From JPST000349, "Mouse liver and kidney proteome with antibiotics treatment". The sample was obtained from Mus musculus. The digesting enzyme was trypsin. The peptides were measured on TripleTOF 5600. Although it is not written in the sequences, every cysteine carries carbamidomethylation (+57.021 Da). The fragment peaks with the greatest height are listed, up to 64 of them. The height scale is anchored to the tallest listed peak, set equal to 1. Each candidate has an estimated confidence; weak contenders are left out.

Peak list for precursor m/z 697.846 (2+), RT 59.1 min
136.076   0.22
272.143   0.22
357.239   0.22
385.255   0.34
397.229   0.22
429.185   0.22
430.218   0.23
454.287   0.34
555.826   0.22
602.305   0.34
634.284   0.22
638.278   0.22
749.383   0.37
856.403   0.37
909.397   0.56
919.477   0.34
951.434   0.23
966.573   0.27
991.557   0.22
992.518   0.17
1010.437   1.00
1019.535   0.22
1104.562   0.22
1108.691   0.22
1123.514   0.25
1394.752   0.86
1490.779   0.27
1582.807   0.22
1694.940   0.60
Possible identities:
* TGLLTCFSWGPR (prob. 90%)
Modified residues: only the fixed ones; Molecular formula: C63H95N17O17S; Calculated monoisotopic mass: 1393.6813 Da; Matched intensity: 27%; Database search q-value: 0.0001; Order taken from the database: T1-L4, S8-G10, P11-R12
Peak identities:
| m/z | ion |
|---|---|
| 602.305 | y5 |
| 749.383 | y6 |
| 909.397 | y7 |
| 1010.437 | y8 |
| 1123.514 | b10 |